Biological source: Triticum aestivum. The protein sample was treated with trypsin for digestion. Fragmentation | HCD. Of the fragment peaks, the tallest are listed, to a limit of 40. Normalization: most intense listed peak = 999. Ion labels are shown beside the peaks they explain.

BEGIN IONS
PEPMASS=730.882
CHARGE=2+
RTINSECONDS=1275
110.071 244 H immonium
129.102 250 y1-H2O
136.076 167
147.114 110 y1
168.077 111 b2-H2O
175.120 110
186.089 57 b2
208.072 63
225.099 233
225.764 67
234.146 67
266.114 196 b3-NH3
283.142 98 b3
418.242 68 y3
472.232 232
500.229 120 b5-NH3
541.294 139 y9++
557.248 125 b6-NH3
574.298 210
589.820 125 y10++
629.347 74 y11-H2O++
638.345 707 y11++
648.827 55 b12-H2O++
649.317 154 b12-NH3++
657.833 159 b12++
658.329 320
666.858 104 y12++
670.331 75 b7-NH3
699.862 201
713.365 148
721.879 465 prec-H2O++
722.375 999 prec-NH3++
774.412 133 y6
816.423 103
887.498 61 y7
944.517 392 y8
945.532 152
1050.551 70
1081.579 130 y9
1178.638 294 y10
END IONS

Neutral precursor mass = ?
That works out to 1459.749 Da: (m/z − 1.00728) × 2.

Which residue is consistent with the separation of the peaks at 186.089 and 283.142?
Gap 97.053: proline (P), residue mass 97.053.

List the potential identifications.
QGPPHGIQVERDK, 99%

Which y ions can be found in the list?
y1, y3, y6, y7, y8, y9, y10, y11 and y12.

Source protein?
Ribulose bisphosphate carboxylase large chain (rbcL, P11383), residues 149 to 161 (not unique: other genes encoding it, 16).